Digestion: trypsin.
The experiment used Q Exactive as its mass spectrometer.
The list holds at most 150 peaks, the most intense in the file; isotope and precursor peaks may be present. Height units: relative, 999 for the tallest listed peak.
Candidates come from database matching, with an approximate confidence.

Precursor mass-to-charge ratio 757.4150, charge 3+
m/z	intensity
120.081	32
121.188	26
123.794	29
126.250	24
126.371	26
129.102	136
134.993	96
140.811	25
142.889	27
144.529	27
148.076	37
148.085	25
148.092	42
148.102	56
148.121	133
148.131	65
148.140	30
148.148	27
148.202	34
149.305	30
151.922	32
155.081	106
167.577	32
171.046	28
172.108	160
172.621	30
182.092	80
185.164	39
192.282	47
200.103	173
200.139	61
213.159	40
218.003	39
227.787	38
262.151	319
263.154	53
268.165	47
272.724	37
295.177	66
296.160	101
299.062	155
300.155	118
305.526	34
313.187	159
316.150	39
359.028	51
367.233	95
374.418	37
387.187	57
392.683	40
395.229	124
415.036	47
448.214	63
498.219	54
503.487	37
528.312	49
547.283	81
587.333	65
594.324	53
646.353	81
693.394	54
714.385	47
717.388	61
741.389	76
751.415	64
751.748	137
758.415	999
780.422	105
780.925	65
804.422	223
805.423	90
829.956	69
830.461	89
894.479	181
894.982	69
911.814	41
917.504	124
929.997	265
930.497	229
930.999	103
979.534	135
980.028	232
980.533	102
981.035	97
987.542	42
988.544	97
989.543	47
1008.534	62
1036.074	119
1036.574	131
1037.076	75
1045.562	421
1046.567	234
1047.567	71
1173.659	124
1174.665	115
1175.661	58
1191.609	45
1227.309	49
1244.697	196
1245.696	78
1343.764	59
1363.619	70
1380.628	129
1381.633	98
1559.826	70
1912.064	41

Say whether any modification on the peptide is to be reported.
Nope.

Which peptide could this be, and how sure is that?
QAIVAEVSEVAKGALSAVVADSR (confidence 99%)

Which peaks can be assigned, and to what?
a2 = 172.108, b2-H2O = 182.092, int(IV-CO) = 185.164, b2 = 200.103, int(AK) = 200.139, int(IV) = 213.159, y2 = 262.151, y2 M+1 = 263.154, b3-H2O = 295.177, b3-NH3 = 296.160, int(VAE) = 300.155, b3 = 313.187, int(EVS) = 316.150, int(AEVS) = 387.187, b4-NH3 = 395.229, y4 = 448.214, y5 = 547.283, y12^2+ = 587.333, b6-H2O = 594.324, y6 = 646.353, b7-H2O = 693.394, y7 = 717.388, precursor-H2O^3+ = 751.415, precursor-NH3^3+ = 751.748, y16^2+ = 780.422, y16^2+ M+1 = 780.925, y8 = 804.422, y8 M+1 = 805.423, y17^2+ = 829.956, y17^2+ M+1 = 830.461, y18^2+ = 894.479, y18^2+ M+1 = 894.982, y9 = 917.504, y19^2+ = 929.997, y19^2+ M+1 = 930.497, y19^2+ M+2 = 930.999, y20^2+ = 979.534, y20^2+ M+1 = 980.028, y20^2+ M+2 = 980.533, y20^2+ M+3 = 981.035, y10 = 988.544, y10 M+1 = 989.543, b10-H2O = 1008.534, y21^2+ = 1036.074, y21^2+ M+1 = 1036.574, y21^2+ M+2 = 1037.076, y11 = 1045.562, y11 M+1 = 1046.567, y11 M+2 = 1047.567, y12 = 1173.659, y12 M+1 = 1174.665, y12 M+2 = 1175.661, y13 = 1244.697, y13 M+1 = 1245.696, y14 = 1343.764, y16 = 1559.826

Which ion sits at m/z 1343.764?
The annotation at m/z 1343.764 is y14, which stands for the last 14 residues (VAKGALSAVVADSR), charge 1+.

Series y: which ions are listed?
y2, y4, y5, y6, y7, y8, y9, y10, y11, y12, y13, y14, y16, y17, y18, y19, y20 and y21.